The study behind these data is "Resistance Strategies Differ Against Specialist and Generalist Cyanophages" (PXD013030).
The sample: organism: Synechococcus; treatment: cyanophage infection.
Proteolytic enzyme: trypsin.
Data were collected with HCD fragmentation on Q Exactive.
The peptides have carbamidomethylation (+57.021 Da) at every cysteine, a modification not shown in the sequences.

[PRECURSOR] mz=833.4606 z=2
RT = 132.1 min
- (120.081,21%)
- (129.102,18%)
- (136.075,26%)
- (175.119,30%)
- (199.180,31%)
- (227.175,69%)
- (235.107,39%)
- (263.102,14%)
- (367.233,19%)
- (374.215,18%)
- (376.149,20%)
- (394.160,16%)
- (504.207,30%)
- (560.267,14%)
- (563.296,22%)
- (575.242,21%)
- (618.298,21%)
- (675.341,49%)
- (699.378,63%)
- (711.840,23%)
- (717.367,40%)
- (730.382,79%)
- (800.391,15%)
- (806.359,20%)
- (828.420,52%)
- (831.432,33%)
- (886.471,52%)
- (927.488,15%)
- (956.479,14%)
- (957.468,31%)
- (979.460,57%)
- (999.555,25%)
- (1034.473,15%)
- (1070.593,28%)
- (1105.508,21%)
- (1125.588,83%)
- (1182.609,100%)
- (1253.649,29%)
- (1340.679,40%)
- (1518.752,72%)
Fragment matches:
* 175.119 = y1 +R
* 374.215 = y3 +QA
* 699.378 = y6 +PID
* 828.420 = y7 +E
* 927.488 = y8 +V
* 1125.588 = y10 +PT
* 563.296 = y10^2
* 1182.609 = y11 +G
* 1253.649 = y12 +A
* 1340.679 = y13 +S
* 227.175 = b2 +LL
* 199.180 = a2
Sequence: LLVSAGPTVEPIDQAR, very high, 99%
Chemical formula: C73H124N20O24
Share of listed intensity explained: 40%
Bonds covered: 10 of 15
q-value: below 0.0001
Observed mass: 1664.907 Da